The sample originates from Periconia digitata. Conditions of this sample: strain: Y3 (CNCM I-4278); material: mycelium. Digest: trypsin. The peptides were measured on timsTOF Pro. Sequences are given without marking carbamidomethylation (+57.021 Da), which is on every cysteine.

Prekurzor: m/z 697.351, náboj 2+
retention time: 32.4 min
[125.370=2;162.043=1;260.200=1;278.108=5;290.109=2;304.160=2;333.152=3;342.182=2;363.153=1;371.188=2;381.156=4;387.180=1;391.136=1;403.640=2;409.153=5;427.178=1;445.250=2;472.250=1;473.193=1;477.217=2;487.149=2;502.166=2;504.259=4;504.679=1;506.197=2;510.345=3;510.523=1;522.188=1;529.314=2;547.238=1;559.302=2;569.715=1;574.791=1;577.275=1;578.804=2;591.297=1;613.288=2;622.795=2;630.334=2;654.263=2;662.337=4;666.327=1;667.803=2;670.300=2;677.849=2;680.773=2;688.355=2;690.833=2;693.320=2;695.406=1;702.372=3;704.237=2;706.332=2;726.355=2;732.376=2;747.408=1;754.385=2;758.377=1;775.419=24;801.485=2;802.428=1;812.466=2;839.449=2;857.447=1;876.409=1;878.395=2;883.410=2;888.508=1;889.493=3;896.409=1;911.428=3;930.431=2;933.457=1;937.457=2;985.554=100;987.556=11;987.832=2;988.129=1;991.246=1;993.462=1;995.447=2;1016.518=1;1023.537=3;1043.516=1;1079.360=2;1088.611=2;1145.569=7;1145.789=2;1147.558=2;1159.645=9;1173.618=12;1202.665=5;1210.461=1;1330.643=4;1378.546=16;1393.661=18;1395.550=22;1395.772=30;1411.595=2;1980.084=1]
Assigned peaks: y2 = 260.200 | y4 = 504.259 | y5 = 591.297 | y6 = 662.337 | y7 = 775.419 | y8 = 888.508 | y9 = 985.554 | y11 = 1173.618 | b3 = 278.108 | b4 = 409.153 | b5 = 506.197 | b7 = 732.376 | y11-NH3^2 = 578.804 | b4-H2O = 391.136 | a4 = 381.156 | precursor-H2O^2 = 688.355 | internal MPI = 342.182
Match: GYGMPILASDELK
P(correct): 99%
Mods: none
Monoisotopic mass: 1392.6959 Da
Matched intensity: 41%
Backbone bonds with an ion: 9 of 12
Taxon: Periconia digitata
Order taken from the database: G1-Y2, D10-E11, L12-K13